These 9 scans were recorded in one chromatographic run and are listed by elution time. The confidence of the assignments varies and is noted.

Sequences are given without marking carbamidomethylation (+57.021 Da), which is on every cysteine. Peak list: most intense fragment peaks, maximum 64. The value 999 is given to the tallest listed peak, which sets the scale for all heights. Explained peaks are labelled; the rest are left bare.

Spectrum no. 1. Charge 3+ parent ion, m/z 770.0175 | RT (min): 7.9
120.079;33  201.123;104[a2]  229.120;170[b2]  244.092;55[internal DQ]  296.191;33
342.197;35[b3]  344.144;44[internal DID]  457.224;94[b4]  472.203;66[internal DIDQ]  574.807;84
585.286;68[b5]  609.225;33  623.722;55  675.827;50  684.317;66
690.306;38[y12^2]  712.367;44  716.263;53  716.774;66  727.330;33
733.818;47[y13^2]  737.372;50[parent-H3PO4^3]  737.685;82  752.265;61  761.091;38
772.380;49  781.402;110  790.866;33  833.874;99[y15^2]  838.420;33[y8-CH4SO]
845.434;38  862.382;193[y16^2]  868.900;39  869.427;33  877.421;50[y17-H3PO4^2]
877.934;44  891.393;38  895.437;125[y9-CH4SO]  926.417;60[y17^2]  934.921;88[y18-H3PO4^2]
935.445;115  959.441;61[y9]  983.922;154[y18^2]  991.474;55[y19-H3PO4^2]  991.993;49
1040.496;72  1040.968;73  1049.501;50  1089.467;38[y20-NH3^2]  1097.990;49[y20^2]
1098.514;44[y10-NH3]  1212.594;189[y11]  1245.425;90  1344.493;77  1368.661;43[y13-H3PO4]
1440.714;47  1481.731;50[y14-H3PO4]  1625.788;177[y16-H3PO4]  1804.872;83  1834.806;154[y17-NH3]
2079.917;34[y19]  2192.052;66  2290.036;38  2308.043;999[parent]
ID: IDIDQGSLSS[Phospho]PRGPSQNM[Oxidation]GPR
Assignment confidence: 0.95
Intensity explained: 65%

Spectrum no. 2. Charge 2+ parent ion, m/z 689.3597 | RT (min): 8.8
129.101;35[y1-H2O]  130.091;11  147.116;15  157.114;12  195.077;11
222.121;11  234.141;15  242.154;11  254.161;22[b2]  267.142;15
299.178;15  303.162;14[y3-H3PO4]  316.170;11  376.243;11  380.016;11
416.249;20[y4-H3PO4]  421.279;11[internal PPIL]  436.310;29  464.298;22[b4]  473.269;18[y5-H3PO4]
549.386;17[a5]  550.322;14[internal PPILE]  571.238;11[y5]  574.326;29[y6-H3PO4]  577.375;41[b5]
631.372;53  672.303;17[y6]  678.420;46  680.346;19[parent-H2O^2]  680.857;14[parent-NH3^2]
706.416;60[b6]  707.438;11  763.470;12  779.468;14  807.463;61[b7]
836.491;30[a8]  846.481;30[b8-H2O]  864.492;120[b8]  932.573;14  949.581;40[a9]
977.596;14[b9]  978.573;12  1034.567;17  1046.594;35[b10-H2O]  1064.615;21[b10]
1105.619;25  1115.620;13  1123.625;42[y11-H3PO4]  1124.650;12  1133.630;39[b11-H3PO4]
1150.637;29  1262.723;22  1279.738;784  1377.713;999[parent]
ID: RPPILETGLSS[Phospho]K
Assignment confidence: 0.50
Also possible: RPPILETGLS[Phospho]SK 0.45

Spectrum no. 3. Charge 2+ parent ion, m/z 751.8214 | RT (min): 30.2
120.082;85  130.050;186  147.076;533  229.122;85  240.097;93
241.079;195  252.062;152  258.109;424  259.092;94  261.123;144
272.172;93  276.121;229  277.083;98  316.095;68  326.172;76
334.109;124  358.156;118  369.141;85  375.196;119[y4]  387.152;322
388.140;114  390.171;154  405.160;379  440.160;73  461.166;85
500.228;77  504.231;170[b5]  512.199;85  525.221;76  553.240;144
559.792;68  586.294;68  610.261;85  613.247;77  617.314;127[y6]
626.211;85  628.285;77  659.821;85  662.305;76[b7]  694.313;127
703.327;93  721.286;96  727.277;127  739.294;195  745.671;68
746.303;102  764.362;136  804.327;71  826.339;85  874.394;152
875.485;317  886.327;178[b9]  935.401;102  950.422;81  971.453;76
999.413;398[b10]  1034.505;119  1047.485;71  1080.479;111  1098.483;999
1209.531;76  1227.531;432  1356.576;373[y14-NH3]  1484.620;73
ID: ELSSSGTS[Phospho]GIEGNGK
Assignment confidence: 0.70
Also possible: ELSSSGT[Phospho]SGIEGNGK 0.10

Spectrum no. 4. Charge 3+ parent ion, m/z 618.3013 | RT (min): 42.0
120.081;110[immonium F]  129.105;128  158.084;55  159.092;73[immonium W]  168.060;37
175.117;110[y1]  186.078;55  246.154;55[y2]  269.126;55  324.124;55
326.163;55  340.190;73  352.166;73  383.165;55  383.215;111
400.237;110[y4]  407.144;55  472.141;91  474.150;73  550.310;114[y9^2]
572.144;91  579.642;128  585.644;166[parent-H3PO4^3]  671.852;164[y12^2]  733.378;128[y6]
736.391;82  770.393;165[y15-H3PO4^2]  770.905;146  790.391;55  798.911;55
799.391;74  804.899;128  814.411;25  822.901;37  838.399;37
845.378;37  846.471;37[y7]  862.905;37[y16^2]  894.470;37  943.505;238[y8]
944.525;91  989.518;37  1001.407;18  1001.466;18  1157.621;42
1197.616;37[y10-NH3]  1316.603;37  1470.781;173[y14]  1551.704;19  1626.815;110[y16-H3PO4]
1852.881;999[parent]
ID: KSS[Phospho]GAGADRPLWFPGAR
Assignment confidence: 0.90
Also possible: KS[Phospho]SGAGADRPLWFPGAR 0.05
Intensity explained: 57%

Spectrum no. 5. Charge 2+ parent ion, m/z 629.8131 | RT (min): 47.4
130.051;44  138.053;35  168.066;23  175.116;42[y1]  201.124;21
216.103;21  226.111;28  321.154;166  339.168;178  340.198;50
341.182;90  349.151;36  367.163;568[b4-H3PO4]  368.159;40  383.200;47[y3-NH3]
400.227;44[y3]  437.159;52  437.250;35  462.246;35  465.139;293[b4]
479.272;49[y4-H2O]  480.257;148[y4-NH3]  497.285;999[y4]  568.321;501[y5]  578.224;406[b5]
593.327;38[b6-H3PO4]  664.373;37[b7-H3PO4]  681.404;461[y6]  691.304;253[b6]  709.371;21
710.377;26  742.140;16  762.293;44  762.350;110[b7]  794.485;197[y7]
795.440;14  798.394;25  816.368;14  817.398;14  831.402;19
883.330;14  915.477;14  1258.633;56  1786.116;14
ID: [Gln->pyro-Glu]-QSS[Phospho]VLLAPPQR
Assignment confidence: 0.80
Also possible: [Gln->pyro-Glu]-QS[Phospho]SVLLAPPQR 0.20

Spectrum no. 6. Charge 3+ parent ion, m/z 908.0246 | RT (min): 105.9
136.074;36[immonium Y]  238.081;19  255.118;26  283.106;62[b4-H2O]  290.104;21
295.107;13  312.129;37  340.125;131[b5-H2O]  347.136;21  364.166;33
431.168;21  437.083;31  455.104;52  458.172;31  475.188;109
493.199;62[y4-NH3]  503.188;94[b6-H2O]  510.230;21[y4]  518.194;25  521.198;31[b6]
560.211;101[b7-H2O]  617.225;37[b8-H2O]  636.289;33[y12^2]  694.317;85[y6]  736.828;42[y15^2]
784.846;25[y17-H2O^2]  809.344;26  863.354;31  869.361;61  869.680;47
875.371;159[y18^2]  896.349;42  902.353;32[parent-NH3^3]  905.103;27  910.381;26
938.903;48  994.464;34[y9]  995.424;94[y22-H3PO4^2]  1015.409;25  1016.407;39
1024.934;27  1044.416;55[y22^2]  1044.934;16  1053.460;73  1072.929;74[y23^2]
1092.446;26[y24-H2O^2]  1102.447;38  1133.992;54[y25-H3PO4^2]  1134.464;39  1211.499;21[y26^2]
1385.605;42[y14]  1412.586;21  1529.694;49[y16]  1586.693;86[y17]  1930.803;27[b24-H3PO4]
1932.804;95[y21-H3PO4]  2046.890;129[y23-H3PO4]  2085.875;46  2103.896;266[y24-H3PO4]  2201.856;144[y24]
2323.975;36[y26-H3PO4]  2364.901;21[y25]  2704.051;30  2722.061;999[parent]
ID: EGGGGYGGGGGS[Phospho]YGGSGGGGYGSRPSYGDR
Assignment confidence: 0.98
Intensity explained: 74%

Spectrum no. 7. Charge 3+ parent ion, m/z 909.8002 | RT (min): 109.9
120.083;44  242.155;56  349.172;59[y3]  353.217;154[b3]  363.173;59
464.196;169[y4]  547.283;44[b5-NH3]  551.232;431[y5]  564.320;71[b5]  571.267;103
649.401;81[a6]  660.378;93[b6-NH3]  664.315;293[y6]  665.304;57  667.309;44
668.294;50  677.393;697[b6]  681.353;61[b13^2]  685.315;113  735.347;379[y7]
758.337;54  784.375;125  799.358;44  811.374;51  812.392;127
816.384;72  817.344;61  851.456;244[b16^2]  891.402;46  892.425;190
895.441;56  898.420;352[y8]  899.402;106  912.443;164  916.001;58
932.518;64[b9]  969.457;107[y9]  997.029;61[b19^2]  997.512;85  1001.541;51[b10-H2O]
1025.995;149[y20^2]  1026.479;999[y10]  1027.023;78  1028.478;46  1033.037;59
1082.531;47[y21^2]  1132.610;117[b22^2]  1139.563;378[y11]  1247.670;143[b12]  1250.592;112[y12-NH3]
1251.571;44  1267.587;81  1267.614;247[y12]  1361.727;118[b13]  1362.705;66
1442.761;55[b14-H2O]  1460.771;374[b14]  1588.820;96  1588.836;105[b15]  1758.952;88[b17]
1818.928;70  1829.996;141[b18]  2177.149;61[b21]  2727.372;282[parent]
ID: [Gln->pyro-Glu]-QKLPNLPGTSIDNVQLGAYAISDDSK
Assignment confidence: 0.99
Intensity explained: 75%

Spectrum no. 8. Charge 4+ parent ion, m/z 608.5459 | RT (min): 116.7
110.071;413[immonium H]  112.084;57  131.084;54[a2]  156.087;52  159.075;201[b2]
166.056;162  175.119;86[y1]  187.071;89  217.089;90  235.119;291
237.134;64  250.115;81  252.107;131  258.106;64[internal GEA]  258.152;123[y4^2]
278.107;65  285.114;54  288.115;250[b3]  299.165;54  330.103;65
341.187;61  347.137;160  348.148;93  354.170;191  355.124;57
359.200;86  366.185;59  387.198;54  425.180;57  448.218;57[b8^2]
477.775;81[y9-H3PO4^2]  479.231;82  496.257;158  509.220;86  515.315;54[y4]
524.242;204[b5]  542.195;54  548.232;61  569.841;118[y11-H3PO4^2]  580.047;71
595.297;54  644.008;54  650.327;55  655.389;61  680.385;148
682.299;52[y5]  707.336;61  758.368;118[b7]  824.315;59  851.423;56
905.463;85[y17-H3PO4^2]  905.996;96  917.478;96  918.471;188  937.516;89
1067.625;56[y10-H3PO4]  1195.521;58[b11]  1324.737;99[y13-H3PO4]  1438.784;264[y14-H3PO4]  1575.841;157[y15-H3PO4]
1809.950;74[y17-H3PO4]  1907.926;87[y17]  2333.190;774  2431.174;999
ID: TGEVHPHHNGEALSGILS[Phospho]PSRR
Assignment confidence: 0.85
Also possible: TGEVHPHHNGEALS[Phospho]GILSPSRR 0.10
Intensity explained: 34%

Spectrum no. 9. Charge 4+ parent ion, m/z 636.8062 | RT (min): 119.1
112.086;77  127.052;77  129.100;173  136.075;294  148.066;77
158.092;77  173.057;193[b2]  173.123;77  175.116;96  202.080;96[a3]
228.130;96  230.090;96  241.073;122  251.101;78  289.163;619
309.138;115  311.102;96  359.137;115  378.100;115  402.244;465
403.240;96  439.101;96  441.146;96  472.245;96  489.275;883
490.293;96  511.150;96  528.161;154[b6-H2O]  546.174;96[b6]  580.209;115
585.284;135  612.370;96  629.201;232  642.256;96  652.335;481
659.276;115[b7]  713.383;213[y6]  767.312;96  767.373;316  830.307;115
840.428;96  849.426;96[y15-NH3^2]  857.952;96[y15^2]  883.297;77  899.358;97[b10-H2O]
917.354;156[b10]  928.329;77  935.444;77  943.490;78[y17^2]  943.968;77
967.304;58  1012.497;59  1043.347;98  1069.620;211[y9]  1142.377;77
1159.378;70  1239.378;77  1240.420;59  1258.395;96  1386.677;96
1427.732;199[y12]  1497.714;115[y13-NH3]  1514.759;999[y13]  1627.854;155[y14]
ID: DGGDSNLGNSLSNEDLSRPSERPK
Assignment confidence: 0.90
Intensity explained: 30%

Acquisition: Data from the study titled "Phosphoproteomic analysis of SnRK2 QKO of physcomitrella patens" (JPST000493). Sample details: organism: Physcomitrella patens. Proteolysis: trypsin. Instrument of acquisition: TripleTOF 5600.